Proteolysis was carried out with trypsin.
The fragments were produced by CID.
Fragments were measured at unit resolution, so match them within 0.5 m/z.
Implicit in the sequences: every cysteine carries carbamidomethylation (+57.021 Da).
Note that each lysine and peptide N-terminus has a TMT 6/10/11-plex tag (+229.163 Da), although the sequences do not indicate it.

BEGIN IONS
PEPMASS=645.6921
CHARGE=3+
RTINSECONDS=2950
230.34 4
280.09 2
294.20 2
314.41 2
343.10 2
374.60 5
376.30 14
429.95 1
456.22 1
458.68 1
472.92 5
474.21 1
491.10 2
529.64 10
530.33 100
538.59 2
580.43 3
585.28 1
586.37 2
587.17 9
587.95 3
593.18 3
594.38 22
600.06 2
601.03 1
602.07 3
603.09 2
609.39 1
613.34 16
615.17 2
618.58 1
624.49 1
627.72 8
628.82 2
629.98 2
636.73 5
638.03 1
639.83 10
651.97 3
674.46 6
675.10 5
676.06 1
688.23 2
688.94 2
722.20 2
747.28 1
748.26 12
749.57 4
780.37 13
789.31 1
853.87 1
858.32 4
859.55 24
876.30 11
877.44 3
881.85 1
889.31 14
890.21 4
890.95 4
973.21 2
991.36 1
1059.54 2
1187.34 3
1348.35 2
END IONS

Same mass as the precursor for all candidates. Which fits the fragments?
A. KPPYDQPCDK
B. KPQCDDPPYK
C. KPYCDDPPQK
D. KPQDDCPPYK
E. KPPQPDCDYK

Answer: A
Matching b and y ions: 17 for A, 9 for B, 8 for C, 9 for D and 7 for E.

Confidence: high, 99%
What each peak is: 294.20 is b1^2, 374.60 is y4^2, 376.30 is y1, 472.92 is b4^2, 530.33 is b5^2, 587.17 is b1, 594.38 is b6^2, 639.83 is prec-H2O^3, 675.10 is y9^2, 748.26 is y4, 780.37 is b9^2, 858.32 is y5-H2O, 876.30 is y5, 877.44 is y5 13C, 1348.35 is y9